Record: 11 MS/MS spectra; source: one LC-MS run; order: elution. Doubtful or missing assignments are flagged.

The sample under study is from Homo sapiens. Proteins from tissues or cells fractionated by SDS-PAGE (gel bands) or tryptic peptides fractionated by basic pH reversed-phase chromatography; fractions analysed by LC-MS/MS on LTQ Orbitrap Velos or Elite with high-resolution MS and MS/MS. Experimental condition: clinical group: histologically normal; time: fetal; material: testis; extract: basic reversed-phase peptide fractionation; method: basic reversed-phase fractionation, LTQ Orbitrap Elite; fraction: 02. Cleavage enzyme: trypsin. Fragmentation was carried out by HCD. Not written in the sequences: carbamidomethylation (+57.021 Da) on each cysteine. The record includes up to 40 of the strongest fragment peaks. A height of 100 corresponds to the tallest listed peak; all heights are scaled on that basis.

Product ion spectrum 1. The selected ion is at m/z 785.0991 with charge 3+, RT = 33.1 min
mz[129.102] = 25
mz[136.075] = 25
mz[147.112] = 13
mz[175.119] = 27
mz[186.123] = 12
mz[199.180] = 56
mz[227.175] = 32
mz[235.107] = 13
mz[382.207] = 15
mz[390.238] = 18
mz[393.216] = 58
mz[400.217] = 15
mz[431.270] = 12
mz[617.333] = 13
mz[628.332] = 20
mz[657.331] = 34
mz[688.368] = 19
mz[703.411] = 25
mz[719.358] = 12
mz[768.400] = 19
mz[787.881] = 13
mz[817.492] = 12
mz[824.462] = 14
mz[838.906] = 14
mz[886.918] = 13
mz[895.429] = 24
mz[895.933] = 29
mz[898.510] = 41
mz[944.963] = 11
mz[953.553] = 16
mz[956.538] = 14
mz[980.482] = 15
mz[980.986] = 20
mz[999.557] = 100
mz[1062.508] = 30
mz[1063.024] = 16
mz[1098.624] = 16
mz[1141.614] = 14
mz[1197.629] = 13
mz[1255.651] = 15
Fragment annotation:
| m/z | ion |
|---|---|
| 129.102 | y1-H2O |
| 147.112 | y1 |
| 382.207 | b3-H2O |
| 393.216 | y7^2 |
| 400.217 | b3 |
| 431.270 | y3 |
| 617.333 | y5 |
| 628.332 | b11^2 |
| 688.368 | y6 |
| 768.400 | y7-NH3 |
| 824.462 | b15-H2O^2 |
| 898.510 | y8 |
| 956.538 | b8 |
| 999.557 | y9 |
| 1098.624 | y10 |
| 1141.614 | b10 |
| 1255.651 | b11 |
Peptide candidates:
1) [Carbamyl]-DKLKSELVANNVTLPAGEQRK (near certain)
Explained intensity: 47%; Bond coverage: 11 of 20; Protein's organism: Homo sapiens; Precursor neutral mass: 2352.275 Da; Stretches of unproven order: D1-L3, K4-V8, A9-N10, G17-E18, Q19-R20

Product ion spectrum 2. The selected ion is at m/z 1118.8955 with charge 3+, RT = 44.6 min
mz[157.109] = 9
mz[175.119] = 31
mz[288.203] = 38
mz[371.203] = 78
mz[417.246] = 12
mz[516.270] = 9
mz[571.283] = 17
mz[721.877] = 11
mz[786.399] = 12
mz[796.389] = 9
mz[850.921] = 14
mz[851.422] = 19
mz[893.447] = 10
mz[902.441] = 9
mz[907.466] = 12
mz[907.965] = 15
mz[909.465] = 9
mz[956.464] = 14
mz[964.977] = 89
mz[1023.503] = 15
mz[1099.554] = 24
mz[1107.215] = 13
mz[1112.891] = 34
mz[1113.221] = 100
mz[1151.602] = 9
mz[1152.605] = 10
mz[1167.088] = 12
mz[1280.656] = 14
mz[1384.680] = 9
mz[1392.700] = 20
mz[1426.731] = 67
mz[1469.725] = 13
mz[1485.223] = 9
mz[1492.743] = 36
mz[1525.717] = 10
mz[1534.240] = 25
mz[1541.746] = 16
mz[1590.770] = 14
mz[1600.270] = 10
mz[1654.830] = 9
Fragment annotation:
| m/z | ion |
|---|---|
| 157.109 | y1-H2O |
| 175.119 | y1 |
| 288.203 | y2 |
| 371.203 | b3 |
| 417.246 | y3 |
| 571.283 | b5 |
| 721.877 | b12^2 |
| 786.399 | b13^2 |
| 796.389 | y6 |
| 850.921 | b14^2 |
| 851.422 | b14^2 13C |
| 907.466 | b15^2 |
| 907.965 | b15^2 13C |
| 909.465 | y7 |
| 956.464 | b16-NH3^2 |
| 964.977 | b16^2 |
| 1023.503 | y8 |
| 1112.891 | p-H2O^3 |
| 1113.221 | p-NH3^3 |
| 1151.602 | y9 |
| 1152.605 | y9 13C |
| 1392.700 | y22^2 |
| 1426.731 | y11 |
| 1469.725 | b24^2 |
| 1492.743 | y24^2 |
| 1525.717 | b25-NH3^2 |
| 1534.240 | b25^2 |
| 1541.746 | y12 |
| 1590.770 | b26^2 |
| 1654.830 | y13 |
Peptide candidates:
1) RVDAENRLQTMKEELDFQKNIYSEELR (near certain)
Explained intensity: 87%; Bond coverage: 14 of 26; Protein's organism: Homo sapiens; Precursor neutral mass: 3353.665 Da; Stretches of unproven order: R1-D3, A4-E5, N6-K12, F17-Q18, Y22-E24

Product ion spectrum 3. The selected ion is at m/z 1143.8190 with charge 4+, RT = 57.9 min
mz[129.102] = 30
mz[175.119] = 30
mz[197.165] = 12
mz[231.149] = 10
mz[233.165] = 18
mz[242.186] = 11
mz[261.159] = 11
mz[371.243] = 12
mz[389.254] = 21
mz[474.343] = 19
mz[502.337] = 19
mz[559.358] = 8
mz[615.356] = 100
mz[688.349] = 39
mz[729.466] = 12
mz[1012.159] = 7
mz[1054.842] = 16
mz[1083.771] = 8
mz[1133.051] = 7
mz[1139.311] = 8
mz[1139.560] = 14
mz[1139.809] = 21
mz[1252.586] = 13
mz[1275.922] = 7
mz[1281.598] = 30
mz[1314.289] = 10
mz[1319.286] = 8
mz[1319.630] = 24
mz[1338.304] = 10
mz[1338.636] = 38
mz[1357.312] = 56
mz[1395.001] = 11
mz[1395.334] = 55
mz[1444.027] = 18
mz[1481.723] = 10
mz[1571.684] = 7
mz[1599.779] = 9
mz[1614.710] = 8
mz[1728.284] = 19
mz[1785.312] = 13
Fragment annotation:
| m/z | ion |
|---|---|
| 175.119 | y1 |
| 233.165 | int LF-CO |
| 242.186 | b2 |
| 261.159 | int LF |
| 371.243 | b3-H2O |
| 389.254 | b3 |
| 474.343 | a4 |
| 502.337 | b4 |
| 559.358 | b5 |
| 615.356 | y5 |
| 688.349 | y11^2 |
| 729.466 | b7 |
| 1054.842 | y26^3 |
| 1139.311 | p-NH3^4 |
| 1139.560 | p-NH3^4 13C |
| 1139.809 | p-NH3^4 13C2 |
| 1252.586 | y31^3 |
| 1281.598 | y32^3 |
| 1319.286 | y33^3 |
| 1319.630 | b34^3 |
| 1338.304 | y34^3 |
| 1338.636 | y34^3 13C |
| 1357.312 | y35^3 |
| 1395.001 | y36^3 |
| 1395.334 | y36^3 13C |
| 1444.027 | y37^3 |
| 1481.723 | y38^3 |
Peptide candidates:
1) KLFIGGLSFETTDESLRSHFEQWGTLTDCVVMRDPNTKR at M+1 (very likely)
Explained intensity: 81%; Bond coverage: 12 of 38; Precursor neutral mass: 4571.247 Da (M+1 peak); Stretches of unproven order: F9-D13, E14-D28, C29-D34, P35-K38

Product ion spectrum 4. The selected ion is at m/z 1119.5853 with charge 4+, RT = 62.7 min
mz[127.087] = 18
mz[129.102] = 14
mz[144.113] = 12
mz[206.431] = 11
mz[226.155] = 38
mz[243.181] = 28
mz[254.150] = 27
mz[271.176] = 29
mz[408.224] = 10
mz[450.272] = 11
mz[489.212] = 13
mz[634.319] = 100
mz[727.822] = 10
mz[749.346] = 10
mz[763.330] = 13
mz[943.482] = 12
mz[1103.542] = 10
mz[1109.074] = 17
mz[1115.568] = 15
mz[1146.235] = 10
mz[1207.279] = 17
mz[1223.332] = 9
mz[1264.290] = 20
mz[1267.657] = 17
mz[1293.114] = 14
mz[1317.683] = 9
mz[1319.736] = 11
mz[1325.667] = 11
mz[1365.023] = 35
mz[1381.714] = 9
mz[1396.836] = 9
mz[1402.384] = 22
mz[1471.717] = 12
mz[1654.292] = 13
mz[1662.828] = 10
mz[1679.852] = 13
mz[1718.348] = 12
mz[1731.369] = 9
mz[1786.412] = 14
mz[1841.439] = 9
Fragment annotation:
| m/z | ion |
|---|---|
| 127.087 | b2-H2O^2 |
| 129.102 | y1-H2O |
| 144.113 | a1 |
| 243.181 | a2 |
| 254.150 | b2-NH3 |
| 271.176 | b2 |
| 408.224 | y3 |
| 634.319 | y5 |
| 749.346 | y6 |
| 1264.290 | y33^3 |
| 1293.114 | y22^2 |
| 1402.384 | y37^3 |
Peptide candidates:
1) [Carbamyl]-KVLTSLGDAIKHLDDLKGTFAQLSELHCDKLHVDPENFK (toss-up)
Precursor neutral mass: 4474.312 Da

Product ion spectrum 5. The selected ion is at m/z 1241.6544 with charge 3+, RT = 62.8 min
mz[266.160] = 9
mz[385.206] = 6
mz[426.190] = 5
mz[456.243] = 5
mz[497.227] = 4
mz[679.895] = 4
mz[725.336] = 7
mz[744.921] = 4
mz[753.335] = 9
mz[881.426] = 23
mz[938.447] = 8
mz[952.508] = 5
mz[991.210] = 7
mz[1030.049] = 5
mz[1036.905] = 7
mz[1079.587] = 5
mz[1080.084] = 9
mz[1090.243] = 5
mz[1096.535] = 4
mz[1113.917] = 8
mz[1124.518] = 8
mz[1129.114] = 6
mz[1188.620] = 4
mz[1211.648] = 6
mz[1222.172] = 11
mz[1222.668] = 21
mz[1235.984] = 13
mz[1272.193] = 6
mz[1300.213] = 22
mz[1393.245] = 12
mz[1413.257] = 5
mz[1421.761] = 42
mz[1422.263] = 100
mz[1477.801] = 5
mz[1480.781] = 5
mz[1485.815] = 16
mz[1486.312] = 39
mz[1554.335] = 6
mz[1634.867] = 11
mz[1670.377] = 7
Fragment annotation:
| m/z | ion |
|---|---|
| 266.160 | int HK |
| 385.206 | b4 |
| 426.190 | int CHK |
| 456.243 | b5 |
| 497.227 | int ACHK |
| 679.895 | y12^2 |
| 725.336 | a7 |
| 753.335 | b7 |
| 881.426 | b8 |
| 938.447 | b9 |
| 1030.049 | y20^2 |
| 1079.587 | y21^2 |
| 1080.084 | y21^2 13C |
| 1096.535 | a10 |
| 1124.518 | b10 |
| 1129.114 | y22^2 |
| 1222.172 | y24^2 |
| 1222.668 | y24^2 13C |
| 1235.984 | p-NH3^3 |
| 1300.213 | y26^2 |
| 1393.245 | y27^2 |
| 1413.257 | y28-NH3^2 |
| 1421.761 | y28^2 |
| 1422.263 | y28^2 13C |
| 1485.815 | y29^2 |
| 1486.312 | y29^2 13C |
| 1554.335 | y30^2 |
Peptide candidates:
1) AALEACHKGWGVSVVVGVAASGEEIATRPFQLVTGR (very likely)
Explained intensity: 84%; Bond coverage: 12 of 35; Protein's organism: Homo sapiens; Precursor neutral mass: 3721.941 Da; Stretches of unproven order: A1-E4, G11-V12, S13-V14, G17-E24, I25-R36

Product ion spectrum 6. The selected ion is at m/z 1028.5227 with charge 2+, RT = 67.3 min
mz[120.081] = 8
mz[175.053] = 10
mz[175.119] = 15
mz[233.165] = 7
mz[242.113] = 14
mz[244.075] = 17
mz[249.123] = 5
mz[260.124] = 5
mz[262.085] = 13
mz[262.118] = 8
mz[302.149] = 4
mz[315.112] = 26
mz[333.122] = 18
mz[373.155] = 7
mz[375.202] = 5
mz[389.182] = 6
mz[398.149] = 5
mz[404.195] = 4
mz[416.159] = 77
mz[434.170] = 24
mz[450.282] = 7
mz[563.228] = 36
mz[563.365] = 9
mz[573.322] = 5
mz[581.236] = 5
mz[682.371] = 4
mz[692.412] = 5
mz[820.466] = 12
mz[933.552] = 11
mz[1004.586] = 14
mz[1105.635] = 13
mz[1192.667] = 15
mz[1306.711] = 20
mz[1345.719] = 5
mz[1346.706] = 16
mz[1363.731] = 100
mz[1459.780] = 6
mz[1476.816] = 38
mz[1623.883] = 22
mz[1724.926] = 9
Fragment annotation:
| m/z | ion |
|---|---|
| 120.081 | imm F |
| 175.119 | y1 |
| 242.113 | int SAT-H2O |
| 249.123 | int TF |
| 260.124 | int SAT |
| 450.282 | y3 |
| 563.365 | y4 |
| 682.371 | y12^2 |
| 692.412 | y5 |
| 820.466 | y6 |
| 933.552 | y7 |
| 1004.586 | y8 |
| 1105.635 | y9 |
| 1192.667 | y10 |
| 1306.711 | y11 |
| 1345.719 | y12-H2O |
| 1346.706 | y12-NH3 |
| 1363.731 | y12 |
| 1459.780 | y13-NH3 |
| 1476.816 | y13 |
| 1623.883 | y14 |
| 1724.926 | y15 |
Peptide candidates:
1) [Acetyl]-MSATFIGNSTAIQELFKR (very likely)
Explained intensity: 56%; Bond coverage: 14 of 17; Precursor neutral mass: 2055.031 Da; Stretches of unproven order: M1-A3, F16-K17

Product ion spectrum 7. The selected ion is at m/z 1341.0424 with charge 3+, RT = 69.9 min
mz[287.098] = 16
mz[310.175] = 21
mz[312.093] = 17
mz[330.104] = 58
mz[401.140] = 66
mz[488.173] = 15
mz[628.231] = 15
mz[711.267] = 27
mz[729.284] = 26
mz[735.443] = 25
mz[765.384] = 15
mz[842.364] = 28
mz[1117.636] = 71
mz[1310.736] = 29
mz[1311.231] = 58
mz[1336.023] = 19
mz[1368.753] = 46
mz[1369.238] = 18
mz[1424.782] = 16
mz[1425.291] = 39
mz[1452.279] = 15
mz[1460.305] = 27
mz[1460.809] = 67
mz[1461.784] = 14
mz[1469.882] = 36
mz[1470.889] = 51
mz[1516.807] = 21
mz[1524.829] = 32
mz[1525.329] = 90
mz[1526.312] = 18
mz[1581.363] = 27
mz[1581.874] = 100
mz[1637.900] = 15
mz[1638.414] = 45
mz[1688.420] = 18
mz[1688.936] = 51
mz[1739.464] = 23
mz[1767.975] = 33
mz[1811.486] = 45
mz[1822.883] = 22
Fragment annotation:
| m/z | ion |
|---|---|
| 310.175 | y2 |
| 312.093 | b3-H2O |
| 330.104 | b3 |
| 401.140 | b4 |
| 488.173 | b5 |
| 628.231 | b7-H2O |
| 729.284 | b8-H2O |
| 735.443 | y12^2 |
| 842.364 | b9-H2O |
| 1117.636 | y19^2 |
| 1310.736 | y22^2 |
| 1311.231 | y22^2 13C |
| 1424.782 | y24^2 |
| 1425.291 | y24^2 13C |
| 1460.305 | y25^2 |
| 1460.809 | y25^2 13C |
| 1469.882 | y12 |
| 1470.889 | y12 13C |
| 1524.829 | y26^2 |
| 1525.329 | y26^2 13C |
| 1581.363 | y27^2 |
| 1637.900 | y28^2 |
| 1638.414 | y28^2 13C |
| 1688.420 | y29^2 |
| 1688.936 | y29^2 13C |
Peptide candidates:
1) [Carbamyl]-DGNASGTTLLEALDCILPPTRPTDKPLRLPLQDVYK (very likely)
Explained intensity: 69%; Bond coverage: 13 of 35; Precursor neutral mass: 4020.105 Da; Stretches of unproven order: D1-N3, G6-T7, L13-D14, C15-L17, P18-D24, K25-V34, Y35-K36

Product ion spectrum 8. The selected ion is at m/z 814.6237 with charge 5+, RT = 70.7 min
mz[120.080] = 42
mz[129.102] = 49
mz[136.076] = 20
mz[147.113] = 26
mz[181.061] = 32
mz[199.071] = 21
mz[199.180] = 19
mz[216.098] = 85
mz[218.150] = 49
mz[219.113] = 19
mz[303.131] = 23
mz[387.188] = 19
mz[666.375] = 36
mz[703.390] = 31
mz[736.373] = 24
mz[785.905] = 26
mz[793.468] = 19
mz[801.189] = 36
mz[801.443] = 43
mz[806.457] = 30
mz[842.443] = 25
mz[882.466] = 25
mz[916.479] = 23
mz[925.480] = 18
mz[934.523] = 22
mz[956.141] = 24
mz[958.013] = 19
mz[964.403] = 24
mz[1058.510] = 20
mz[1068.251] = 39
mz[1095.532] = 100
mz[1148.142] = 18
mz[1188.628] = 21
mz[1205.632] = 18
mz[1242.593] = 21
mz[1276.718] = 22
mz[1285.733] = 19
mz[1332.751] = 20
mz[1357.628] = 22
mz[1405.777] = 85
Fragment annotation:
| m/z | ion |
|---|---|
| 120.080 | imm F |
| 129.102 | y1-H2O |
| 147.113 | y1 |
| 199.071 | b2-NH3 |
| 216.098 | b2 |
| 218.150 | y2 |
| 303.131 | b3 |
| 666.375 | y18^3 |
| 703.390 | y13^2 |
| 882.466 | y8 |
| 934.523 | y26^3 |
| 964.403 | b9 |
| 1332.751 | y25^2 |
| 1405.777 | y13 |
Peptide candidates:
1) SQSSNDTFPTAMHIAAAIEVHEVLLPGLQKLHDALDAK at M+1 (very likely)
Explained intensity: 44%; Bond coverage: 10 of 37; Protein's organism: Homo sapiens; Precursor neutral mass: 4068.082 Da (M+1 peak); Stretches of unproven order: S1-Q2, S4-P9, T10-M12, I14-V20, H21-L25, P26-K30, L31-D36

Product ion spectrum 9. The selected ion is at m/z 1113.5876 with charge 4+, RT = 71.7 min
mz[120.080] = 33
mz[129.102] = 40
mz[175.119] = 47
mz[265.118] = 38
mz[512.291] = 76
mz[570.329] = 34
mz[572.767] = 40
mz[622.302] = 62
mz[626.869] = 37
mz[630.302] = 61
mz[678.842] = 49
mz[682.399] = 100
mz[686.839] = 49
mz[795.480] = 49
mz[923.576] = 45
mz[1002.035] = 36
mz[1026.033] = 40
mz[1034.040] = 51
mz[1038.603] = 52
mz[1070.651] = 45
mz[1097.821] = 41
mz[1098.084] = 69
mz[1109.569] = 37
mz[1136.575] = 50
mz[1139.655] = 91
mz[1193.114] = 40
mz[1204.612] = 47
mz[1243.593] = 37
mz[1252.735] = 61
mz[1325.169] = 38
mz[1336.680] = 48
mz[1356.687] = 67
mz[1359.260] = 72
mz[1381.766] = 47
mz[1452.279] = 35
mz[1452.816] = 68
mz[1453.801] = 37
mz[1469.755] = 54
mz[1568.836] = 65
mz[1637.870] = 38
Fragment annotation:
| m/z | ion |
|---|---|
| 120.080 | imm F |
| 175.119 | y1 |
| 512.291 | y4 |
| 570.329 | y10^2 |
| 572.767 | b10^2 |
| 622.302 | b11^2 |
| 626.869 | y11^2 |
| 678.842 | b12^2 |
| 682.399 | y6 |
| 795.480 | y7 |
| 923.576 | y8 |
| 1002.035 | y19-CH4SO^2 |
| 1034.040 | y19^2 |
| 1038.603 | y9 |
| 1136.575 | b20^2 |
| 1139.655 | y10 |
| 1193.114 | b21^2 |
| 1243.593 | b11 |
| 1252.735 | y11 |
| 1325.169 | b24-H2O^2 |
| 1356.687 | b12 |
| 1381.766 | y12 |
| 1452.816 | y13 |
| 1469.755 | b13 |
| 1568.836 | b14 |
| 1637.870 | y15 |
Peptide candidates:
1) MLAEDELRDAVLLVFANKQDLPNAM[Oxidation]NAAEITDKLGLHSLR (very likely)
Explained intensity: 68%; Bond coverage: 18 of 39; Precursor neutral mass: 4450.321 Da; Stretches of unproven order: M1-A10, F15-D20, P22-M25, N26-A27, G35-L36, H37-L39

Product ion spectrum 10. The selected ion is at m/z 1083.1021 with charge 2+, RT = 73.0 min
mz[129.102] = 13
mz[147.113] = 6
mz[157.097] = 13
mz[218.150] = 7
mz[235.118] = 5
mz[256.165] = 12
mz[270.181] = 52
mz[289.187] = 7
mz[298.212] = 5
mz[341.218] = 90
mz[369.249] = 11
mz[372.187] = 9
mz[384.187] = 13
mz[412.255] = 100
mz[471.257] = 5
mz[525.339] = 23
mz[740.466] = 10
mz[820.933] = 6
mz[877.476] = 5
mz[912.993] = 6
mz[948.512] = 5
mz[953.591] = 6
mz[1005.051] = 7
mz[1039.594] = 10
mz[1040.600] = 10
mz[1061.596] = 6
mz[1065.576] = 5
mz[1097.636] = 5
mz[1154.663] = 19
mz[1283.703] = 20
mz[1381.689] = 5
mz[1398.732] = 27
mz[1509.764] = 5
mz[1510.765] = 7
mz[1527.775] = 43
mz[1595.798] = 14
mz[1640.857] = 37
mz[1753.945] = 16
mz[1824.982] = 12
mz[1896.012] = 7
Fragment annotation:
| m/z | ion |
|---|---|
| 129.102 | a1 |
| 147.113 | y1 |
| 157.097 | b1 |
| 218.150 | y2 |
| 256.165 | int LAA |
| 270.181 | b2 |
| 289.187 | y3 |
| 298.212 | int ALL |
| 341.218 | b3 |
| 369.249 | int LAAL |
| 412.255 | b4 |
| 525.339 | b5 |
| 740.466 | y7 |
| 820.933 | y16^2 |
| 877.476 | y17^2 |
| 912.993 | y18^2 |
| 948.512 | y19^2 |
| 953.591 | y9 |
| 1005.051 | y20^2 |
| 1097.636 | y11 |
| 1154.663 | y12 |
| 1283.703 | y13 |
| 1398.732 | y14 |
| 1509.764 | y15-H2O |
| 1510.765 | y15-H2O 13C |
| 1527.775 | y15 |
| 1640.857 | y16 |
| 1753.945 | y17 |
| 1824.982 | y18 |
| 1896.012 | y19 |
Peptide candidates:
1) [Carbamyl]-LLAALLEDEGGSGRPLLQAAK (near certain)
Explained intensity: 88%; Bond coverage: 15 of 20; Protein's organism: Homo sapiens; Precursor neutral mass: 2164.190 Da; Stretches of unproven order: G11-S12, G13-R14, P15-Q18

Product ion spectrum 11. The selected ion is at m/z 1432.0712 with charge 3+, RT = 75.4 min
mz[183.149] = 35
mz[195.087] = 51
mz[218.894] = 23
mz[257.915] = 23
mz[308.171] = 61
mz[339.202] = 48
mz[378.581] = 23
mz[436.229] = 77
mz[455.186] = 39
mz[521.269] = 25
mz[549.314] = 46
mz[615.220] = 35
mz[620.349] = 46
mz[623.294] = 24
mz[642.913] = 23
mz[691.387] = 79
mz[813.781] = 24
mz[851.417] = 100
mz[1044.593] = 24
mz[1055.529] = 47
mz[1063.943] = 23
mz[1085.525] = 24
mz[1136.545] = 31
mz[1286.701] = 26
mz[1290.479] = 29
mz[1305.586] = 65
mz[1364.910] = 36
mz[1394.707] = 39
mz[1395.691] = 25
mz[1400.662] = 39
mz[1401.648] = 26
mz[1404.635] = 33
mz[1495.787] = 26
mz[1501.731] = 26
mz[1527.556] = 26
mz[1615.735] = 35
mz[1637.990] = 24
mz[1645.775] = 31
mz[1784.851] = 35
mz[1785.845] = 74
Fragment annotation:
| m/z | ion |
|---|---|
| 195.087 | b2 |
| 308.171 | b3 |
| 339.202 | int PLQ |
| 436.229 | b4 |
| 455.186 | int PNQD |
| 549.314 | b5 |
| 620.349 | b6 |
| 691.387 | b7 |
| 851.417 | b8 |
| 1085.525 | y8 |
| 1305.586 | b12 |
| 1400.662 | y10 |
| 1784.851 | y14 |
| 1785.845 | y14 13C |
Peptide candidates:
1) GHLQIAACPNQDPLQGTTGLIPLLGIDVWEHAYYLQYK at M+1 (very likely)
Explained intensity: 51%; Bond coverage: 11 of 37; Protein's organism: Homo sapiens; Precursor neutral mass: 4293.192 Da (M+1 peak); Stretches of unproven order: G1-H2, P9-D12, P13-L24, G25-V28, W29-E30, H31-K38